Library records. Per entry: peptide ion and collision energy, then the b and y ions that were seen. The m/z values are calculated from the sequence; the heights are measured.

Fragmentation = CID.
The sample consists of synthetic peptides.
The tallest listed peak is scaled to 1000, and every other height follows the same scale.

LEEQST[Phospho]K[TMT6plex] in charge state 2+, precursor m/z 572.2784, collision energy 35
[243.1339,230] <b2>
[372.1765,180] <b3>
[376.2757,1000] <y1>
[386.6938,110] <y4++>
[451.2151,590] <y5++>
[500.2351,430] <b4>
[515.7364,100] <y6++>
[557.2897,320] <y2>
[587.2672,90] <b5>
[644.3218,450] <y3>
[768.2811,40] <b6>
[772.3804,50] <y4>
[901.4230,120] <y5>

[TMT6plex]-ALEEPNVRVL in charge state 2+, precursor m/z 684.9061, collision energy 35
[231.1703,30] <y2>
[300.6950,30] <y5++>
[301.2073,200] <b1>
[387.2714,40] <y3>
[413.7427,20] <y7++>
[414.2914,240] <b2>
[486.3398,80] <y4>
[534.8060,190] <y9++>
[543.3340,630] <b3>
[569.8245,920] <b8++>
[600.3828,30] <y5>
[619.3588,320] <b9++>
[672.3766,910] <b4>
[697.4355,1000] <y6>
[769.4293,20] <b5>
[826.4781,350] <y7>
[883.4723,220] <b6>
[955.5208,210] <y8>
[982.5406,120] <b7>
[1068.6047,290] <y9>

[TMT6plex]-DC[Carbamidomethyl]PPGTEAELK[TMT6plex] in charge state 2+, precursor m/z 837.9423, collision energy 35
[345.1971,450] <b1>
[376.2757,390] <y1>
[460.2685,30] <y6++>
[489.3598,370] <y2>
[505.2278,530] <b2>
[537.3057,50] <y8++>
[585.8320,430] <y9++>
[602.2806,120] <b3>
[618.4024,180] <y3>
[665.8474,70] <y10++>
[689.4395,400] <y4>
[699.3333,40] <b4>
[756.3548,110] <b5>
[818.4821,170] <y5>
[857.4025,70] <b6>
[919.5298,100] <y6>
[976.5513,210] <y7>
[986.4451,260] <b7>
[1057.4822,80] <b8>
[1073.6040,390] <y8>
[1170.6567,1000] <y9>
[1186.5248,340] <b9>
[1299.6089,220] <b10>
[1330.6874,320] <y10>

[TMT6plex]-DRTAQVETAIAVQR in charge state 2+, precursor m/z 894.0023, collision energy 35
[345.1971,90] <b1>
[402.2459,30] <y3>
[473.2831,30] <y4>
[501.2982,30] <b2>
[515.2800,40] <b7++>
[557.8144,10] <y10++>
[565.8038,30] <b8++>
[586.3671,20] <y5>
[601.3223,130] <b9++>
[602.3459,30] <b3>
[657.4042,90] <y6>
[657.8644,50] <b10++>
[673.3831,30] <b4>
[693.3829,230] <b11++>
[721.9073,1000] <y13++>
[742.9172,60] <b12++>
[758.4519,210] <y7>
[801.4417,60] <b5>
[806.9464,150] <b13++>
[887.4945,20] <y8>
[900.5101,10] <b6>
[986.5629,40] <y9>
[1029.5526,140] <b7>
[1114.6215,20] <y10>
[1130.6003,10] <b8>
[1185.6586,80] <y11>
[1201.6375,50] <b9>
[1286.7063,130] <y12>
[1314.7214,40] <b10>
[1385.7587,50] <b11>
[1442.8074,10] <y13>
[1484.8270,40] <b12>
[1612.8856,80] <b13>

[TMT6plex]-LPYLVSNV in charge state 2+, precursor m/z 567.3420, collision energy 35
[232.1292,78] <y2>
[319.1612,344] <y3>
[343.2543,78] <b1>
[418.2296,94] <y4>
[531.3137,78] <y5>
[603.3704,109] <b3>
[716.4544,484] <b4>
[791.4298,78] <y7>
[815.5228,1000] <b5>
[902.5549,234] <b6>
[1016.5978,31] <b7>

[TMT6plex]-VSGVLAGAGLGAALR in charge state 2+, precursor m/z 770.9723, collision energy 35
[288.2030,13] <y2>
[329.2386,267] <b1>
[359.2401,80] <y3>
[393.2350,13] <y9++>
[416.2707,240] <b2>
[430.2773,40] <y4>
[473.2921,347] <b3>
[485.2956,27] <y11++>
[487.2987,67] <y5>
[572.3605,613] <b4>
[600.3828,40] <y6>
[657.4042,267] <y7>
[685.4446,547] <b5>
[728.4413,187] <y8>
[756.4817,373] <b6>
[785.4628,467] <y9>
[813.5032,213] <b7>
[856.4999,667] <y10>
[884.5403,213] <b8>
[941.5618,347] <b9>
[969.5840,733] <y11>
[1054.6458,160] <b10>
[1068.6523,173] <y12>
[1111.6672,120] <b11>
[1125.6738,467] <y13>
[1182.7043,200] <b12>
[1212.7059,1000] <y14>
[1253.7415,213] <b13>
[1366.8256,480] <b14>

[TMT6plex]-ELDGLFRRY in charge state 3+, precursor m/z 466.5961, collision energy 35
[359.2128,28] <b1>
[406.2323,1000] <y6++>
[472.2969,14] <b2>
[520.2878,42] <y8++>
[530.8030,14] <b7++>
[587.3238,676] <b3>
[644.3453,70] <b4>
[757.4293,14] <b5>

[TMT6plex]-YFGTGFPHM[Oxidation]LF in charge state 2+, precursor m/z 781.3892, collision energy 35
[393.2336,20] <b1>
[426.2057,40] <y3>
[483.2311,100] <y8++>
[540.3019,30] <b2>
[563.2646,30] <y4>
[568.7900,230] <b8++>
[585.2761,30] <y10++>
[597.3234,50] <b3>
[642.3077,490] <b9++>
[660.3174,230] <y5>
[698.8497,1000] <b10++>
[755.3926,70] <b5>
[807.3858,10] <y6>
[864.4073,20] <y7>
[902.4610,620] <b6>
[965.4550,20] <y8>
[999.5137,20] <b7>
[1022.4764,10] <y9>
[1136.5726,90] <b8>
[1169.5448,10] <y10>

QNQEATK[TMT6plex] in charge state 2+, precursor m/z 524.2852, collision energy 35
[243.1088,70] <b2>
[371.1674,110] <b3>
[376.2757,720] <y1>
[403.2345,70] <y5++>
[460.2560,30] <y6++>
[477.3234,1000] <y2>
[500.2100,160] <b4>
[548.3605,560] <y3>
[571.2471,90] <b5>
[672.2947,100] <b6>
[677.4031,310] <y4>
[805.4617,100] <y5>

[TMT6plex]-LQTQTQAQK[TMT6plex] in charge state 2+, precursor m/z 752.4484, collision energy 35
[343.2543,600] <b1>
[376.2757,914] <y1>
[402.7425,57] <y5++>
[471.3128,800] <b2>
[504.3343,486] <y2>
[517.2956,57] <y7++>
[572.3605,628] <b3>
[575.3714,886] <y3>
[581.3249,86] <y8++>
[700.4191,914] <b4>
[703.4300,571] <y4>
[801.4668,428] <b5>
[804.4777,829] <y5>
[929.5254,600] <b6>
[932.5363,457] <y6>
[1000.5625,514] <b7>
[1033.5840,1000] <y7>
[1128.6211,686] <b8>
[1161.6425,686] <y8>

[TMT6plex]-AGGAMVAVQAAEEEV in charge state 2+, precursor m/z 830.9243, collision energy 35
[301.2073,133] <b1>
[358.2288,133] <b2>
[376.1714,67] <y3>
[415.2502,67] <b3>
[486.2874,133] <b4>
[505.2140,67] <y4>
[576.2512,133] <y5>
[617.3278,267] <b5>
[647.2883,200] <y6>
[716.3962,867] <b6>
[775.3469,666] <y7>
[787.4333,533] <b7>
[874.4153,200] <y8>
[886.5018,1000] <b8>
[945.4524,333] <y9>
[1014.5604,533] <b9>
[1044.5208,67] <y10>
[1085.5975,267] <b10>
[1156.6346,400] <b11>
[1285.6772,267] <b12>
[1414.7197,67] <b13>

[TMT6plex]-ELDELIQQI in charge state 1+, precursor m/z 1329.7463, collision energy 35
[472.2969,40] <b2>
[587.3238,400] <b3>
[716.3664,390] <b4>
[743.4298,10] <y6>
[829.4504,760] <b5>
[942.5345,1000] <b6>
[1070.5931,770] <b7>
[1198.6517,800] <b8>

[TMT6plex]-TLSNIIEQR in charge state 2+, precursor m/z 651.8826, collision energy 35
[303.1775,750] <y2>
[329.6978,20] <y5++>
[331.2179,150] <b1>
[432.2201,50] <y3>
[444.3019,150] <b2>
[531.3340,90] <b3>
[545.3042,70] <y4>
[645.3769,190] <b4>
[658.3882,40] <y5>
[758.4610,500] <b5>
[772.4312,80] <y6>
[859.4632,240] <y7>
[871.5450,500] <b6>
[972.5472,290] <y8>
[1000.5876,1000] <b7>
[1128.6462,200] <b8>

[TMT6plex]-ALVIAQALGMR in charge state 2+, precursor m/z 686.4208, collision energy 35
[274.1547,10] <y5++>
[301.2073,530] <b1>
[306.1594,20] <y2>
[363.1809,70] <y3>
[414.2914,750] <b2>
[476.2650,60] <y4>
[513.3598,870] <b3>
[547.3021,120] <y5>
[626.4438,640] <b4>
[675.3607,160] <y6>
[697.4810,200] <b5>
[746.3978,540] <y7>
[825.5396,310] <b6>
[859.4818,1000] <y8>
[896.5767,400] <b7>
[958.5502,720] <y9>
[1009.6607,210] <b8>
[1066.6823,210] <b9>
[1071.6343,590] <y10>
[1197.7227,50] <b10>